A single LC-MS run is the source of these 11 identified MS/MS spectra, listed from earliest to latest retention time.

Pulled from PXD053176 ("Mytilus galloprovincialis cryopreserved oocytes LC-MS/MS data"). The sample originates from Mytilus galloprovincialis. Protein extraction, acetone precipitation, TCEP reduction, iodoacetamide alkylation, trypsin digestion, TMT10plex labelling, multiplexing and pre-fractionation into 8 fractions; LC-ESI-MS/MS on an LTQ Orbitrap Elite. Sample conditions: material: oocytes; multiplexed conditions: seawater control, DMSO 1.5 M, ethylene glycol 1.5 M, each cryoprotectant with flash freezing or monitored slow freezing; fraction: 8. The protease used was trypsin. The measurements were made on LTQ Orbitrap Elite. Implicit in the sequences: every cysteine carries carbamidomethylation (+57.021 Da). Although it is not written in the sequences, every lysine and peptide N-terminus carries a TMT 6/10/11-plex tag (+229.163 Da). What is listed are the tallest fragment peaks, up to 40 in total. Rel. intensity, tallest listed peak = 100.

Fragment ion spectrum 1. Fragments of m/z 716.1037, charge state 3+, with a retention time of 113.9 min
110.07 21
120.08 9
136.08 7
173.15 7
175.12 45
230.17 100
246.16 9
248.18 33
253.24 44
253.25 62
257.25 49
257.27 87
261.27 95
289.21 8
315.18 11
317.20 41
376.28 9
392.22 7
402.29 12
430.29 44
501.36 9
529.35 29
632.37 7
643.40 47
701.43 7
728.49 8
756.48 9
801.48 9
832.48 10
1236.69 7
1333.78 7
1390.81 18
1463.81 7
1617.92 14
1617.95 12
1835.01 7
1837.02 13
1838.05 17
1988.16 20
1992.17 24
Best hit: SLVNLGGSKSISISVAR, 99%
Calculated monoisotopic mass: 2145.2887 Da
Interpreted peaks:
y1: 175.12
y2: 246.16
y6: 632.37
y8: 832.48
y12: 1390.81
y14: 1617.95
b1: 317.20
b2: 430.29
b3: 529.35
b4: 643.40
b5: 756.48
b10++: 701.43
b12++: 801.48
a1: 289.21
a2: 402.29
a3: 501.36
a5: 728.49
whole tag: 230.17

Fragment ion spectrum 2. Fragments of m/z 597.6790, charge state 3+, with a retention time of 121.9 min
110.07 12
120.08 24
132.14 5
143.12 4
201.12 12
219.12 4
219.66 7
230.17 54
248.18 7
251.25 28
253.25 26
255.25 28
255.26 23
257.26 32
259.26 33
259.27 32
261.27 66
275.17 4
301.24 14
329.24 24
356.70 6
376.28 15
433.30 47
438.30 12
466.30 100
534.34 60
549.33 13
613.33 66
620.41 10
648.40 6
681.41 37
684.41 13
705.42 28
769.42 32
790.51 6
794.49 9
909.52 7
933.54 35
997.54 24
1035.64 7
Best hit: VHM(+15.99)VGIDIFTGK, 99%
Calculated monoisotopic mass: 1790.0166 Da
Interpreted peaks:
y1: 376.28
y2: 433.30
y3: 534.34
y4: 681.41
y5: 794.49
y6: 909.52
b1: 329.24
b2: 466.30
b3: 613.33
b4++: 356.70
b5: 769.42
b7: 997.54
b3-CH4SO: 549.33
b4-CH4SO: 648.40
b5-CH4SO: 705.42
b7-CH4SO: 933.54
a1: 301.24
a2: 438.30
immonium H: 110.07
immonium F: 120.08
whole tag: 230.17

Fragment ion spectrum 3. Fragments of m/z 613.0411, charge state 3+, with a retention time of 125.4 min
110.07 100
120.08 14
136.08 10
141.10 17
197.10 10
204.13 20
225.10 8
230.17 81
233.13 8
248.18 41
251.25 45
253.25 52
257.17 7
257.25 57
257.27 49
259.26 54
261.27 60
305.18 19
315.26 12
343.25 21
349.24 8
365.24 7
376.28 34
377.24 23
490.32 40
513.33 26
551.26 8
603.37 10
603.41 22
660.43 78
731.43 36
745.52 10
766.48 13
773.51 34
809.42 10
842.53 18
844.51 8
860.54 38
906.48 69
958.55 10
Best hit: IPYAGINIGPVHK, 99%
Calculated monoisotopic mass: 1836.1027 Da
Interpreted peaks:
y1: 376.28
y2: 513.33
y2++: 257.17
y5: 766.48
b1: 343.25
b3: 603.37
b5: 731.43
b6: 844.51
b7: 958.55
a1: 315.26
immonium H: 110.07
immonium Y: 136.08
whole tag: 230.17

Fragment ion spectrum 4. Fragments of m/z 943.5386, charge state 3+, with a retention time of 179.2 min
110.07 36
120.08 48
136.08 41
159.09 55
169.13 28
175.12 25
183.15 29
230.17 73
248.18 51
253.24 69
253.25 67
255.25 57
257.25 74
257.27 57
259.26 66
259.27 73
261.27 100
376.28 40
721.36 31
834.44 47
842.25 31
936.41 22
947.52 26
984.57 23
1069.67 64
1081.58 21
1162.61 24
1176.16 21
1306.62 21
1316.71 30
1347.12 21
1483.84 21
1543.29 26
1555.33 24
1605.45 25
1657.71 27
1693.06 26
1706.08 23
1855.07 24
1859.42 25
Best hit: AM(+15.99)ICIITNPVNSTVPIAAEVLK, 90%
Calculated monoisotopic mass: 2827.5957 Da
Interpreted peaks:
y1: 376.28
y8: 1069.67
b4: 721.36
b5: 834.44
b6: 947.52
b8: 1162.61
b7-CH4SO: 984.57
whole tag: 230.17

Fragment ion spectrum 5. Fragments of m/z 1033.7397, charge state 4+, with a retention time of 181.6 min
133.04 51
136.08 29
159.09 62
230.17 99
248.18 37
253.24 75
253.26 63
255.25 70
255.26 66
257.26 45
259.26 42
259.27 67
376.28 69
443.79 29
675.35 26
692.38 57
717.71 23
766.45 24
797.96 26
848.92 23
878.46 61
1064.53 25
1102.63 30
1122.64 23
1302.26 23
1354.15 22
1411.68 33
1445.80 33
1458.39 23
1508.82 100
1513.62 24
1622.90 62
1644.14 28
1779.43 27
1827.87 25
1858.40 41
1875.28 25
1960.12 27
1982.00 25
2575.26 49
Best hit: AKLDGLYECILCACCSTSCPSYWWNSDK, 90%
Calculated monoisotopic mass: 4130.9277 Da
Interpreted peaks:
y1: 376.28
y4: 692.38
y5: 878.46
y6: 1064.53
y9: 1411.68
b4++: 443.79
b9: 1508.82
y4-NH3: 675.35
immonium C(cam): 133.04
immonium Y: 136.08
immonium W: 159.09
whole tag: 230.17

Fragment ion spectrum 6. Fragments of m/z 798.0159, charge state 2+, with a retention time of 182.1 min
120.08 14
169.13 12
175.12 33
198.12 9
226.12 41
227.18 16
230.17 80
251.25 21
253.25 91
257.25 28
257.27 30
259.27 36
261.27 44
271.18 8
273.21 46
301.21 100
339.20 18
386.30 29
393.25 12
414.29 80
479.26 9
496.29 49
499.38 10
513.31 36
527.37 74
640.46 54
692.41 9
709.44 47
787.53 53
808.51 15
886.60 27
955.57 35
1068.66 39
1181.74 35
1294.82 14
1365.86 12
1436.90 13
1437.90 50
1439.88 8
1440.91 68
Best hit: AIIIFVPVPQLR, 99%
Calculated monoisotopic mass: 1594.0173 Da
Interpreted peaks:
y1: 175.12
y4: 513.31
y6: 709.44
y7: 808.51
y8: 955.57
y9: 1068.66
y10: 1181.74
y11: 1294.82
b1: 301.21
b2: 414.29
b3: 527.37
b4: 640.46
b5: 787.53
b6: 886.60
y2-NH3: 271.18
y4-NH3: 496.29
y6-NH3: 692.41
a1: 273.21
a2: 386.30
a3: 499.38
int. PQ-CO: 198.12
int. PQ: 226.12
int. II: 227.18
int. PQL: 339.20
int. VPVP: 393.25
immonium F: 120.08
whole tag: 230.17

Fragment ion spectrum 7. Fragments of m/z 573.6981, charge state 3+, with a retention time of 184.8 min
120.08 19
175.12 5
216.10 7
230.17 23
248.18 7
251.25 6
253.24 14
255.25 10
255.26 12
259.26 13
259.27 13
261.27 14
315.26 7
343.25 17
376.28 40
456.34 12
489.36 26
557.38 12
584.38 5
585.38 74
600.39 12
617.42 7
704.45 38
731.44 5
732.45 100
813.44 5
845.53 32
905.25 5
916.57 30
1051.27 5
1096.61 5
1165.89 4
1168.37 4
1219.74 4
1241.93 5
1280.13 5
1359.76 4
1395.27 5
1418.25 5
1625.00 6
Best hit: ILEFIAVSQLK, 99%
Calculated monoisotopic mass: 1718.0748 Da
Interpreted peaks:
y1: 376.28
y2: 489.36
y3: 617.42
y4: 704.45
b1: 343.25
b2: 456.34
b3: 585.38
b4: 732.45
b5: 845.53
b6: 916.57
y3-NH3: 600.39
a1: 315.26
a3: 557.38
int. SQ: 216.10
immonium F: 120.08
whole tag: 230.17

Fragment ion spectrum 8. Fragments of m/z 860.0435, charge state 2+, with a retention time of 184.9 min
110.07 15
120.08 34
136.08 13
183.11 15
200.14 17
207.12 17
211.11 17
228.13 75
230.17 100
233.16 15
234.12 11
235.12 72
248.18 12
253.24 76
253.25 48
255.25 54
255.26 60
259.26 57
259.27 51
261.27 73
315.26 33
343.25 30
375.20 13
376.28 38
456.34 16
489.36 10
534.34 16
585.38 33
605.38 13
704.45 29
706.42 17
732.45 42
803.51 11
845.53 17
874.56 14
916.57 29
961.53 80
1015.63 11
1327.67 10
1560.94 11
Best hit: ILEFIAVSQLK, 99%
Calculated monoisotopic mass: 1718.0748 Da
Interpreted peaks:
y1: 376.28
y2: 489.36
y4: 704.45
y5: 803.51
y6: 874.56
b1: 343.25
b2: 456.34
b3: 585.38
b4: 732.45
b5: 845.53
b6: 916.57
b7: 1015.63
a1: 315.26
immonium F: 120.08
whole tag: 230.17

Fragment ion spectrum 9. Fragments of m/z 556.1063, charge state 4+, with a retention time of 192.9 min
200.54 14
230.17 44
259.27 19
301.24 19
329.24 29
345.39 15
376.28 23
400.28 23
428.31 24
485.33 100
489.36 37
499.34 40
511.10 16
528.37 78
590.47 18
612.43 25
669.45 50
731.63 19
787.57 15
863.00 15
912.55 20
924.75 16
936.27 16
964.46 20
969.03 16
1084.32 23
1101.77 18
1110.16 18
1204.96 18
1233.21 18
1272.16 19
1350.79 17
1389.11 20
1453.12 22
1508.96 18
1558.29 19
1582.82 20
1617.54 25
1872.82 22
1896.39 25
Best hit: VAVLGAGGGIGQPLSLLLK, 90%
Calculated monoisotopic mass: 2220.3975 Da
Interpreted peaks:
y1: 376.28
y2: 489.36
b1: 329.24
b2: 400.28
b3: 499.34
b4: 612.43
b5: 669.45
a1: 301.24
whole tag: 230.17

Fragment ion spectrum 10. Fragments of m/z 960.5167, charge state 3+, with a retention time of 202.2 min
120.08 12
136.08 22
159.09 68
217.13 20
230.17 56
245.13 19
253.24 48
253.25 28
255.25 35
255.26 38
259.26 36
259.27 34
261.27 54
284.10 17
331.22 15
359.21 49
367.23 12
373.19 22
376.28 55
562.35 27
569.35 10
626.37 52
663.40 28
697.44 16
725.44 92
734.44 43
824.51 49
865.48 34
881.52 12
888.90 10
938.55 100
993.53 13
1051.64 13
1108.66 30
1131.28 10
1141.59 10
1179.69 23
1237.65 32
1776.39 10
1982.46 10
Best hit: EPLGVVGGIGAWNYPFQMATWK, 99%
Calculated monoisotopic mass: 2878.5246 Da
Interpreted peaks:
y1: 376.28
y2: 562.35
y3: 663.40
y4: 734.44
y5: 865.48
y6: 993.53
y8: 1237.65
b1: 359.21
b3: 569.35
b4: 626.37
b5: 725.44
b6: 824.51
b7: 881.52
b8: 938.55
b9: 1051.64
b10: 1108.66
b11: 1179.69
a1: 331.22
a5: 697.44
int. PF-CO: 217.13
int. PF: 245.13
int. PLGV: 367.23
int. PFQ: 373.19
immonium F: 120.08
immonium Y: 136.08
immonium W: 159.09
whole tag: 230.17

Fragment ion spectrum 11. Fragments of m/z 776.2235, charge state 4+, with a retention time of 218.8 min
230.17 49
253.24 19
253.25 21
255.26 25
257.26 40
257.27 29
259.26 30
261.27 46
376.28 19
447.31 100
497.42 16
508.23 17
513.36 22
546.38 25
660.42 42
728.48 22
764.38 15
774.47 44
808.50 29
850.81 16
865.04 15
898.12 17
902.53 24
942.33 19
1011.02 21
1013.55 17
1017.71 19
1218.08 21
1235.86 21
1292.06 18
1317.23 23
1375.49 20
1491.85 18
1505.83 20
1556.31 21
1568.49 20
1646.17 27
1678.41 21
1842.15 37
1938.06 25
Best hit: IGLFGGAGVGKTVLIMELINNVAK, 90%
Calculated monoisotopic mass: 3100.8655 Da
Interpreted peaks:
y1: 376.28
y2: 447.31
y3: 546.38
b3: 513.36
b4: 660.42
b6: 774.47
b8: 902.53
b13++: 808.50
b14++: 865.04
b15: 1842.15
whole tag: 230.17